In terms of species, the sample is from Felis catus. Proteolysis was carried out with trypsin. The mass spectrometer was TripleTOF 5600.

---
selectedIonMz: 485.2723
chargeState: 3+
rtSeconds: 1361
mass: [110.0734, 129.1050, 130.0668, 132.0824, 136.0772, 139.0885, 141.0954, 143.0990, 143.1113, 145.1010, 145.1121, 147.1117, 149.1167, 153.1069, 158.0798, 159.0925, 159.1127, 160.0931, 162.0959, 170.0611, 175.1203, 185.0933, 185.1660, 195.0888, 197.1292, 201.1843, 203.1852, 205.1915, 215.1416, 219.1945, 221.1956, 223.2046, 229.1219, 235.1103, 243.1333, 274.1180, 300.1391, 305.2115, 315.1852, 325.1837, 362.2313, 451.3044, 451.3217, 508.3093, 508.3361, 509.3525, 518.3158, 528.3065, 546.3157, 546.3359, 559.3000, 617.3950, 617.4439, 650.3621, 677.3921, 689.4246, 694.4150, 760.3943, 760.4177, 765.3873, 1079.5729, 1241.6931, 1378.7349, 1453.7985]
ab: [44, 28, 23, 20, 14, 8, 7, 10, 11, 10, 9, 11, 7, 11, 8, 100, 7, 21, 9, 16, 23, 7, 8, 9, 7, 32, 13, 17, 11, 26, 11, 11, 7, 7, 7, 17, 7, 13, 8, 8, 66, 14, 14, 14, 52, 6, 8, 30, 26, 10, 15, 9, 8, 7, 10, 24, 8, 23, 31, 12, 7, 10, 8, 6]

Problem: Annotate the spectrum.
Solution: y2 508.3361, y3 694.4150, b1 362.2313, b3 546.3157, b5 760.4177, y3-NH3 677.3921, b3-H2O 528.3065, a3 518.3158, W immonium 159.0925, cleaved tag 305.2115

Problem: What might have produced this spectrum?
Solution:
- [+304.2054]-GPSVDWGK[+304.2054] (strong)

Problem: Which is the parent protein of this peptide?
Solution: UTP--glucose-1-phosphate uridylyltransferase (UGP2, A0ABI7VS35), residues 70 to 77.

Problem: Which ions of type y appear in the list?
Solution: y2 and y3.

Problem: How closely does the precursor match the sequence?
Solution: Calc. m/z 485.2802, error -16.2 ppm.

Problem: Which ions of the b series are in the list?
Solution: b1, b3 and b5.